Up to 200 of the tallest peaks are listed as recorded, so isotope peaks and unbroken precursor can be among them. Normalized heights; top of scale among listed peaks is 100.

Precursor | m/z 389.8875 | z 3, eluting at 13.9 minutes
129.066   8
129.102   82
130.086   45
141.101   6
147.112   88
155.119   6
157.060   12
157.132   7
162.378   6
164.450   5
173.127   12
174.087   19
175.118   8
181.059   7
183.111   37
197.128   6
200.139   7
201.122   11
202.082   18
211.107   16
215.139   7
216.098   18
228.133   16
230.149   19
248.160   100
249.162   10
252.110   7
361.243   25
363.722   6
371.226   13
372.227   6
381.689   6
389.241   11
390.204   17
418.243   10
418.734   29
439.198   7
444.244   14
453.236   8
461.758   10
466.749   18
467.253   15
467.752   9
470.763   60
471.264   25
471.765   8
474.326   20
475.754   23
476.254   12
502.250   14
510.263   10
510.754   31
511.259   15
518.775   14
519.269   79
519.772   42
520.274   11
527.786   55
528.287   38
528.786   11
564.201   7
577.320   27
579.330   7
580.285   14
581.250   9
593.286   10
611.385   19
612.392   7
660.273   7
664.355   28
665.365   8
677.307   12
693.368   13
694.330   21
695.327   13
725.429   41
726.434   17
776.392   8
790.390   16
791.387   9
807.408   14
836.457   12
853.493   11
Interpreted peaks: y2 = 248.16; y1 = 147.11; y1-H2O = 129.10; y9-NH3++ = 519.27; y8++ = 470.76; y9++ = 527.79; y1-NH3 = 130.09; y9-NH3++ iso1 = 519.77; y6 = 725.43; y9++ iso1 = 528.29; y7-NH3++ = 418.73; y8++ iso1 = 471.26; y3 = 361.24; b6 = 694.33; y4 = 474.33; y5 = 611.39; y2-H2O = 230.15; internal-NS-CO = 174.09; internal-SQ = 216.10; internal-NS = 202.08; y6 iso1 = 726.43; b2-NH3 = 211.11; b2 = 228.13; b7-NH3 = 790.39; y9-H2O++ = 518.78; b7 = 807.41; b6 iso1 = 695.33; y7-NH3 = 836.46; y9-NH3++ iso2 = 520.27; y7 = 853.49; y9++ iso2 = 528.79; y7-H2O++ = 418.24; y2 iso1 = 249.16; y8-H2O++ = 461.76; b7-NH3 iso1 = 791.39; y8++ iso2 = 471.77; internal-IT = 215.14; y5 iso1 = 612.39; internal-NH = 252.11; a2 = 200.14; internal-IT-H2O = 197.13
Top hit: INSQNHLITK (confidence 0.99)
Modifications: none | Elemental formula: C50H86N16O16 | Calculated monoisotopic mass: 1166.6408 Da | Precursor error: -0.1 ppm | Share of listed intensity explained: 68% | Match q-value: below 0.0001 | Organism: Caenorhabditis elegans | Neutral mass: 1166.641 Da | Stretches of unproven order: none

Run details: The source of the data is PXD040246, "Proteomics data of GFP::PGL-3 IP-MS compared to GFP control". The biological material was derived from Caenorhabditis elegans. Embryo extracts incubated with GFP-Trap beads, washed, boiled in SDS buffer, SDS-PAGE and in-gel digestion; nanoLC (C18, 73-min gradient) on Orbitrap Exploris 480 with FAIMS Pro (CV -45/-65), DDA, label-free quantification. Experimental condition: material: embryos; treatment: heat stress (26 °C); extract: GFP-Trap immunoprecipitation. Protein digestion was performed with trypsin. These are HCD spectra acquired on Orbitrap Exploris 480.